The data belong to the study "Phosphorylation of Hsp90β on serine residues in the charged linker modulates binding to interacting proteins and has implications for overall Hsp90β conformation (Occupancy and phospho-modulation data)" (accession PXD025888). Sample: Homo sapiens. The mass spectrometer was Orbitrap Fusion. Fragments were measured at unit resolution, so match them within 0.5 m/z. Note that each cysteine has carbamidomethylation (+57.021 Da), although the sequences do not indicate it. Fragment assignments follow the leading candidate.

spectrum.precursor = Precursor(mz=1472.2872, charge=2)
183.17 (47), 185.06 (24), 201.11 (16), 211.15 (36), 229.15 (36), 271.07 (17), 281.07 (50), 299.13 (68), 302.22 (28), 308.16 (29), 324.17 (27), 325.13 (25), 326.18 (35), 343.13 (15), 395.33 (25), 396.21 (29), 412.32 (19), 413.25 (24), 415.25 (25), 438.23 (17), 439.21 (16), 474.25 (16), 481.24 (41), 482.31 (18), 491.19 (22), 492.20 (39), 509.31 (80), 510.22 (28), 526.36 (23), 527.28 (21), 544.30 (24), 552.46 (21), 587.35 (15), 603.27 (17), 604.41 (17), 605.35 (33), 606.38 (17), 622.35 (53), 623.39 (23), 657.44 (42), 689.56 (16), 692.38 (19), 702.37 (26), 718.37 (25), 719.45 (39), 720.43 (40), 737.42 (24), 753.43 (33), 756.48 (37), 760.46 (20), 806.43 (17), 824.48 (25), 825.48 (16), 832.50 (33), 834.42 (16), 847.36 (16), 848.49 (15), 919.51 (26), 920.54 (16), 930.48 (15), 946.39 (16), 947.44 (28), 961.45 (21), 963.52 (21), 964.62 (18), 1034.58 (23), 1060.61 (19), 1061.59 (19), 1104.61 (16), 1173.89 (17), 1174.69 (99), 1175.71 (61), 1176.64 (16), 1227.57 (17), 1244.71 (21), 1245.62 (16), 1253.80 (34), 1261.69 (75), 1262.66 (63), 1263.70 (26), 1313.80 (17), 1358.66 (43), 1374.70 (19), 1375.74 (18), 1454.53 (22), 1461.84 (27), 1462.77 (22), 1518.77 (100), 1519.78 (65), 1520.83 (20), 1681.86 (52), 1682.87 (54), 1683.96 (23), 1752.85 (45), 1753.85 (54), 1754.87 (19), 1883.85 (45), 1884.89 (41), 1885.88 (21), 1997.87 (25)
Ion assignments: y2 +FK[Label:13C(6)15N(2)] = 302.22 | y3 +I = 415.25 | y4 +E = 544.30 | y5 +L = 657.44 | y6 +V = 756.48 | y7 +Y = 919.51 | y10 +PSA = 1174.69 | y11 +S = 1261.69 | y12 +I = 1374.70 | y13 +S = 1461.84 | y14 +G = 1518.77 | y15 +Y = 1681.86 | y16 +A = 1752.85 | y17 +M = 1883.85 | y25^2+ = 1358.66 | b2 +EV = 229.15 | b3 +P = 326.18 | b4 +L = 439.21 | b7 +PSN = 737.42 | b8 +P = 834.42 | b9 +I = 947.44 | b10 +L = 1060.61 | y4-H2O = 526.36 | b2-H2O = 211.15 | b3-H2O = 308.16 | b6-H2O = 605.35 | b7-H2O = 719.45 | b7-NH3 = 720.43 | b9-NH3 = 930.48 | a2 = 201.11 | a8 = 806.43 | b12-H2O or y11-NH3 = 1244.71 | b6-H2O M+1 = 606.38 | y7 M+1 = 920.54 | y10 M+1 = 1175.71 | y12 M+1 = 1375.74 | y13 M+1 = 1462.77 | y14 M+1 = 1519.78 | y16 M+1 = 1753.85 | y17 M+1 = 1884.89
Peptide: EVPLPSNPILMAYGSISPSAYVLEIFK[Label:13C(6)15N(2)]
Est. probability: 99%
Mods: a heavy SILAC label on K27; Chemical formula: C132[13C]6H215N27[15N]2O39S; Theoretical neutral mass: 2942.5595 Da; Precursor mass error: +0.1 ppm; From protein: WD repeat-containing protein 3 (WDR3, Q9UNX4)